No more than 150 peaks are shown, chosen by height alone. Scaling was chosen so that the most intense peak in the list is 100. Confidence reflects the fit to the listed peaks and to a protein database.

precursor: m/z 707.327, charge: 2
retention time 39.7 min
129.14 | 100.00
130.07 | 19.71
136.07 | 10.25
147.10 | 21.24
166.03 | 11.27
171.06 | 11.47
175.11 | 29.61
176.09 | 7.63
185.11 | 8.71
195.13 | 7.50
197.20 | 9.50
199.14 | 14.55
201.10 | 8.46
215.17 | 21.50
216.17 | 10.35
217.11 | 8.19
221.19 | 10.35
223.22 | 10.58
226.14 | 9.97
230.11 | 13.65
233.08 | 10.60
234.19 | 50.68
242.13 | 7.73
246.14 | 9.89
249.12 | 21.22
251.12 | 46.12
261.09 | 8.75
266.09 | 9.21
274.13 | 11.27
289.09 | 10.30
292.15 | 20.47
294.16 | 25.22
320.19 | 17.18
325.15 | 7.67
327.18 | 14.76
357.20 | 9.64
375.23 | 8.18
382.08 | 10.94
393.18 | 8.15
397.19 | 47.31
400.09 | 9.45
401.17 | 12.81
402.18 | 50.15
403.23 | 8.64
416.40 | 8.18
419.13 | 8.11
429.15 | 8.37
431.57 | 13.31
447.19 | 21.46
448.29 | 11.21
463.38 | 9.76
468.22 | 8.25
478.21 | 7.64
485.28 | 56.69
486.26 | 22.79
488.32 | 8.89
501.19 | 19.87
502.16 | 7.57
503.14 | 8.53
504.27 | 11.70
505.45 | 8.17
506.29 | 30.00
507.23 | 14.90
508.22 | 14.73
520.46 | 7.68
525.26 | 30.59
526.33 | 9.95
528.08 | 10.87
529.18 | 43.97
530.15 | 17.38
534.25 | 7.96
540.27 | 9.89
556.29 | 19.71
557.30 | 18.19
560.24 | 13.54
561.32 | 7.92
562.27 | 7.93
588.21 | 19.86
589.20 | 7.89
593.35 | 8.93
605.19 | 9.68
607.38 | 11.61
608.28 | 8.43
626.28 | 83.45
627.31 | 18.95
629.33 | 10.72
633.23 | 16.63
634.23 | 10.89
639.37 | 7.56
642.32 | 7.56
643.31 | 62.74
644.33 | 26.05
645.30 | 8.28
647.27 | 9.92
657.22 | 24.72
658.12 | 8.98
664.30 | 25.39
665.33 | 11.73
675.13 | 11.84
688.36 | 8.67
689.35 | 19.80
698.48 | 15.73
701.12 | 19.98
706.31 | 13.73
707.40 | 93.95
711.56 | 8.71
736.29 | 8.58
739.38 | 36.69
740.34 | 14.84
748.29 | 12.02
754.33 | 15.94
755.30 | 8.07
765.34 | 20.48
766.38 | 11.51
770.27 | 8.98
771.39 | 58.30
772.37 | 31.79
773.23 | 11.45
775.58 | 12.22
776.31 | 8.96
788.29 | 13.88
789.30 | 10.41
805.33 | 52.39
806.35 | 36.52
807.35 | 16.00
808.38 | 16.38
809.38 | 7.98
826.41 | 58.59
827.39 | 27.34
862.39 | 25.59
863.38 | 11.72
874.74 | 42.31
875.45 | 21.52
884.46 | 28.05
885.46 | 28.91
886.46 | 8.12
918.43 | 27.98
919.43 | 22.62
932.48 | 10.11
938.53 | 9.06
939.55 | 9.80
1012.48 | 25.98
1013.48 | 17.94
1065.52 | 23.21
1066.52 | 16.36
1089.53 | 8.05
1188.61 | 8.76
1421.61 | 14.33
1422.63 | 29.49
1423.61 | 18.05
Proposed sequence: LHC[Trioxidation]WSLTQYSK (prob. 90%)
PTMs: trioxidation on C3
Formula: C62H92N16O20S
Monoisotopic mass: 1412.6395 Da
Intensity explained: 29%
Bonds covered: 9 of 10
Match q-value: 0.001
Organism: Homo sapiens
Measured neutral mass: 1412.639 Da
Order not shown by the fragments: L1-H2
Interpreted peaks:
ion	m/z
y1-H2O	129.14
Imm-Y	136.07
y1	147.10
a2	223.22
b2-H2O	233.08
y2	234.19
b2	251.12
y3	397.19
b3	402.18
b3 iso1	403.23
y4	525.26
y4 iso1	526.33
a4	560.24
b4	588.21
b4 iso1	589.20
y5	626.28
y5 iso1	627.31
b5-H2O	657.22
b5-H2O iso1	658.12
p-H2O^2	698.48
y6	739.38
y6 iso1	740.34
b6-H2O	770.27
b6	788.29
y7-H2O	808.38
y7	826.41
y7 iso1	827.39
y8	1012.48
y8 iso1	1013.48

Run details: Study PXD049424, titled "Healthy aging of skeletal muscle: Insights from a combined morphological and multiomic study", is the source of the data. Species: Homo sapiens. The sample: material: skeletal muscle biopsy; clinical group: healthy (no neuromuscular disorder); extract: whole tissue protein lysate, tryptic digest. Protease: trypsin. The mass spectrometer used was Orbitrap Fusion Lumos, with HCD as the fragmentation method. Low-resolution MS/MS; allow 0.5 m/z on fragment masses.